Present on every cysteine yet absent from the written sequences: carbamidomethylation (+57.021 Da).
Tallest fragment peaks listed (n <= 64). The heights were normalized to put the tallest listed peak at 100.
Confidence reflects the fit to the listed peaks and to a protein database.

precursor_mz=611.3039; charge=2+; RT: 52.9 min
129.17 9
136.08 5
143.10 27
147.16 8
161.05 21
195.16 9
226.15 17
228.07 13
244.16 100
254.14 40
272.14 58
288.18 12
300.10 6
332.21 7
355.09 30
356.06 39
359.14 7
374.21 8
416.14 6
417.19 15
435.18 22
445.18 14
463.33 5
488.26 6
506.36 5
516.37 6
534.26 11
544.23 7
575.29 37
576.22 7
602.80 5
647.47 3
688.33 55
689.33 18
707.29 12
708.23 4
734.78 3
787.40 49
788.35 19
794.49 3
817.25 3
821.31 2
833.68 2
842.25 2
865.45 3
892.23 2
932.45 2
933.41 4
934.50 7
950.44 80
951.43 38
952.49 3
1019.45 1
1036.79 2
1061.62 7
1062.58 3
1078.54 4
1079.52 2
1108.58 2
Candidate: [Acetyl]-TQYVISEDPK (prob. 80%)
Interpreted peaks: {"147.16": "y1", "359.14": "y3", "488.26": "y4", "575.29": "y5", "288.18": "y5^2", "688.33": "y6", "787.40": "y7", "950.44": "y8", "1078.54": "y9", "272.14": "b2", "435.18": "b3", "534.26": "b4", "647.47": "b5", "129.17": "y1-H2O", "226.15": "y2-H2O", "932.45": "y8-H2O", "933.41": "y8-NH3", "254.14": "b2-H2O", "417.19": "b3-H2O", "516.37": "b4-H2O", "506.36": "a4", "244.16": "y2 or a2", "136.08": "imm(Y)", "576.22": "y5 M+1", "689.33": "y6 M+1", "788.35": "y7 M+1", "951.43": "y8 M+1", "1079.52": "y9 M+1"}

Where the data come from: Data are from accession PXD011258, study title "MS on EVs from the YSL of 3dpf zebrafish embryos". Organism of origin: Danio rerio. Conditions of this sample: material: extracellular vesicles. Protease used: trypsin. The instrument in this experiment was LTQ Orbitrap; ions were fragmented by HCD. Fragment tolerance: 0.5 m/z.